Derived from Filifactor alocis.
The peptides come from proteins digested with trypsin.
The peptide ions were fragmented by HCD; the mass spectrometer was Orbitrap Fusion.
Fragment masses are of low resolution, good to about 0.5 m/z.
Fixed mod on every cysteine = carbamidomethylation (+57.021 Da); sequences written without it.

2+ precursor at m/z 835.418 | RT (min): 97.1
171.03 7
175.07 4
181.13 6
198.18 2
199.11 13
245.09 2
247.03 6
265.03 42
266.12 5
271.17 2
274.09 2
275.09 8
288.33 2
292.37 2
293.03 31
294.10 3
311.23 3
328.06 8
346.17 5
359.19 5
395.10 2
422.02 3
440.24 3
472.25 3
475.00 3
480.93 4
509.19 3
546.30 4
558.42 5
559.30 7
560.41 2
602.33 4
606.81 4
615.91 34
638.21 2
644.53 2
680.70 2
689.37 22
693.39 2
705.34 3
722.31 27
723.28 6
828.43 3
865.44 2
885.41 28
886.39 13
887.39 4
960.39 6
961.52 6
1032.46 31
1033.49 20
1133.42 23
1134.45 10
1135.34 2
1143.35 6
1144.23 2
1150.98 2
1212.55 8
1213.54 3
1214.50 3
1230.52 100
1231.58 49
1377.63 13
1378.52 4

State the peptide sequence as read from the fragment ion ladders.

The precursor at m/z 835.418, charge 2+, has a neutral mass of 1668.821 Da.

y series read C-terminus first; origin at water plus a proton (19.018):
y1 175.07: +156.05 = R
y3 359.19: +184.12 = a gap consistent with A + L/I, or P + S
y4 472.25: +113.06 = L/I
y5 559.30: +87.05 = S
y6 722.31: +163.01 = Y
y7 885.41: +163.10 = Y
y8 1032.46: +147.05 = F
y9 1133.42: +100.96 = T
y10 1230.52: +97.10 = P
y11 1377.63: +147.11 = F
Going from the last y ion to the whole peptide (MH+): 292.20 = a gap consistent with E + Y

b ladder as read from the N-terminus, with a proton (1.007) as the base:
b2 293.03: +292.02 = a gap consistent with E + Y
b3 440.24: +147.21 = F
b5 638.21: +197.97 = a gap consistent with P + T, or V + V

Combined: [292.02 Da]FPTFYYSL[184.12 Da]R. These steps give only the mass of each gap. Each L may be isoleucine.

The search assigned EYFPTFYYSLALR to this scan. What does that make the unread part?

292.02 = EY (calculated 292.106)
184.12 = AL (calculated 184.121)
Whole peptide: calculated 1668.819 Da, measured 1668.821.

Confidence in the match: 99%
Peak assignments: 175.07 is y1, 265.03 is a2, 271.17 is y2-NH3, 275.09 is b2-H2O, 293.03 is b2, 359.19 is y3, 422.02 is b3-H2O, 440.24 is b3, 472.25 is y4, 509.19 is a4, 559.30 is y5, 560.41 is y5 13C, 615.91 is y10++, 638.21 is b5, 689.37 is y11++, 705.34 is y6-NH3, 722.31 is y6, 723.28 is y6 13C, 885.41 is y7, 886.39 is y7 13C, 1032.46 is y8, 1033.49 is y8 13C, 1133.42 is y9, 1134.45 is y9 13C, 1212.55 is y10-H2O, 1230.52 is y10, 1231.58 is y10 13C, 1377.63 is y11, 1378.52 is y11 13C